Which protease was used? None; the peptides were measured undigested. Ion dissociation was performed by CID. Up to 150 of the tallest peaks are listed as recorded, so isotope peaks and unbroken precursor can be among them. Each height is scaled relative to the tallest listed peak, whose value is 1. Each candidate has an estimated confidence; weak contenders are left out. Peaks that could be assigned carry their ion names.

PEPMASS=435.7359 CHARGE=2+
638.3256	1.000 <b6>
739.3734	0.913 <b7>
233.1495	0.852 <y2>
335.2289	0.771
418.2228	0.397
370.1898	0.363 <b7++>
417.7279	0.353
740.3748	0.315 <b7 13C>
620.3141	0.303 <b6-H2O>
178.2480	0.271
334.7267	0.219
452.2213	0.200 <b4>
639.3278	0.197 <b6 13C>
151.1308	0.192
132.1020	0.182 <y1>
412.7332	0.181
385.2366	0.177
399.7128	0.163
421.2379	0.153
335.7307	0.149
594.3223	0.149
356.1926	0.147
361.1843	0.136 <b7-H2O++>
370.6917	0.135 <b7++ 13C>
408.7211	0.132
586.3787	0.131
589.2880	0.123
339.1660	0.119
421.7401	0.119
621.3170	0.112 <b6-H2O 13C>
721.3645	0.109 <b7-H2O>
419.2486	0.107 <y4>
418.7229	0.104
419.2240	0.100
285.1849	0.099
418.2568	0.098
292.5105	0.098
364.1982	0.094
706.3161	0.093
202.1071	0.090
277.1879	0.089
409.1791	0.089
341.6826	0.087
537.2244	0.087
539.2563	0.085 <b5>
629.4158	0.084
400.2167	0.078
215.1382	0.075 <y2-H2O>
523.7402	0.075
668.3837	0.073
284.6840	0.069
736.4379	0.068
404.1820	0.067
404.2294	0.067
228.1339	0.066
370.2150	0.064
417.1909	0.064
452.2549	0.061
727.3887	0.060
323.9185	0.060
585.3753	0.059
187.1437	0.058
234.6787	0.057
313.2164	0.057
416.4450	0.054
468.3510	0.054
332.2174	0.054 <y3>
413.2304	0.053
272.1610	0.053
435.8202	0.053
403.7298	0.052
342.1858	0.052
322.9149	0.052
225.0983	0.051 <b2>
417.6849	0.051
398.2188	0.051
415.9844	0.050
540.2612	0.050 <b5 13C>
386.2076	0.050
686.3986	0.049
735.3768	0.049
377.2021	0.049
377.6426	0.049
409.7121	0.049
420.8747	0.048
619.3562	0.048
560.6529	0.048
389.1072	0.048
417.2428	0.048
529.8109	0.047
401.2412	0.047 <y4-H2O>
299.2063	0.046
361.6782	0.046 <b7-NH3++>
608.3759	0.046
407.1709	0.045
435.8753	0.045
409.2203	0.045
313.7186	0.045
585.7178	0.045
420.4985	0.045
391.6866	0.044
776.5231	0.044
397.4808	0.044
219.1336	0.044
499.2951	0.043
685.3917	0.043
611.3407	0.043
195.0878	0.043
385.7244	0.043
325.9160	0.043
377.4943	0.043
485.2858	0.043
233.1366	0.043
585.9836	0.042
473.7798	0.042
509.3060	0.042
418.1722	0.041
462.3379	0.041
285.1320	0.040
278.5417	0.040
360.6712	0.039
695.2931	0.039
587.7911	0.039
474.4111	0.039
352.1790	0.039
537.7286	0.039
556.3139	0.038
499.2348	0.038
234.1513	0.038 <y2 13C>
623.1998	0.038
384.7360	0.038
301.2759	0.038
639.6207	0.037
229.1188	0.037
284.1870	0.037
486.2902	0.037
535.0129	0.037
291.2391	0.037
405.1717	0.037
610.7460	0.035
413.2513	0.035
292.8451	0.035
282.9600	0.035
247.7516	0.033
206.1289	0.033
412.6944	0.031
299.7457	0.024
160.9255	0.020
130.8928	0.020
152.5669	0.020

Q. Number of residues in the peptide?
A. A total of 8 residues.

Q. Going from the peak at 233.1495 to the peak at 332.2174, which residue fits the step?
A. The gap amounts to 99.0679; the matching residue is valine (V) at residue mass 99.0684.

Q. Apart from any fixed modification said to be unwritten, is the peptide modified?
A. Negative.

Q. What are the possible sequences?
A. SHQVSVTL
Reliability: 95%
Other candidates: none in contention

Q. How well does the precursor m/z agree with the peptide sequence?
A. The m/z should be 435.7376 in theory, so the error is -3.9 ppm.

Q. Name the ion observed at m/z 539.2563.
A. What appears at m/z 539.2563 is b5, namely the first 5 residues (SHQVS), charge 1+.

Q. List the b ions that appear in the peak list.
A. b2, b4, b5, b6 and b7.